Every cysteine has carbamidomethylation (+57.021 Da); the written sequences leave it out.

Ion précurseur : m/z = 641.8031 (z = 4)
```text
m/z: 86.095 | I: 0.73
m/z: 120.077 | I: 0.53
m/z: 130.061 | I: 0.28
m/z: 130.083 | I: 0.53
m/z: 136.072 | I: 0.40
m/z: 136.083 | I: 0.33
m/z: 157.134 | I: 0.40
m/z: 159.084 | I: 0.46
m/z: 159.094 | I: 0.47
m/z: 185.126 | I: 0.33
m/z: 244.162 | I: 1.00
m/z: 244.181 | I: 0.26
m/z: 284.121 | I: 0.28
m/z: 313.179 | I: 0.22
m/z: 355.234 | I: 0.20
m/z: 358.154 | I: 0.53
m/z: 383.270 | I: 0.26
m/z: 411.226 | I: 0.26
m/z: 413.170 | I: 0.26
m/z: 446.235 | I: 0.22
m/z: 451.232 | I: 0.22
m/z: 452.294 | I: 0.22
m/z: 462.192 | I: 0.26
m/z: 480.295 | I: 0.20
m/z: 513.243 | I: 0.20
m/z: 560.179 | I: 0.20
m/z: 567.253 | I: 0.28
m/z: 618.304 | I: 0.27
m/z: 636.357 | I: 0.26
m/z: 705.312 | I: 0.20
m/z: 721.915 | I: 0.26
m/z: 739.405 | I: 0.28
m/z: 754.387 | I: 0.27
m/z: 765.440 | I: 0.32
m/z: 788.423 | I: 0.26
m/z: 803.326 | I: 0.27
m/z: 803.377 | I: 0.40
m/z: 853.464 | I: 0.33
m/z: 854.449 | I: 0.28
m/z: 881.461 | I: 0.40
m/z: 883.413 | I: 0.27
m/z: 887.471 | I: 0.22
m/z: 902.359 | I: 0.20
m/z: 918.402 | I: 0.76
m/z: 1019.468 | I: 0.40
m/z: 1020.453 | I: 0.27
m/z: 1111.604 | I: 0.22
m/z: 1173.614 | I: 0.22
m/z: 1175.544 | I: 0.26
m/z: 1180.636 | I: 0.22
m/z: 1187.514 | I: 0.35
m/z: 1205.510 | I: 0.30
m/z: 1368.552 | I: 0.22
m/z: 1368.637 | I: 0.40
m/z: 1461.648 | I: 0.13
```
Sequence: AIVVDPLNGWMYWTDWEEDPK (90%)
PTMs: none
Elemental formula: C120H166N26O35S
Precursor error: +4.0 ppm
Intensity explained: 27%
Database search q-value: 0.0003
Observed mass: 2563.183 Da
Order not fixed by the main ion series: A1-I2, D5-M11, W13-T14, D15-D19, P20-K21
Annotation: 244.162 [y2 +PK] | 918.402 [y7] | 1205.510 [y9 +WT] | 1368.552 [y10 +Y] | 185.126 [b2 +AI] | 383.270 [b4 +VV] | 1187.514 [y9-H2O] | 157.134 [a2] | 86.095 [L/I immonium] | 159.094 [W immonium]

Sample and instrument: In terms of species, the sample is from Homo sapiens. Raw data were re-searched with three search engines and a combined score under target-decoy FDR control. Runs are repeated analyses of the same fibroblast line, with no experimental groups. The protein sample was treated with trypsin for digestion. The instrument used was TripleTOF 5600.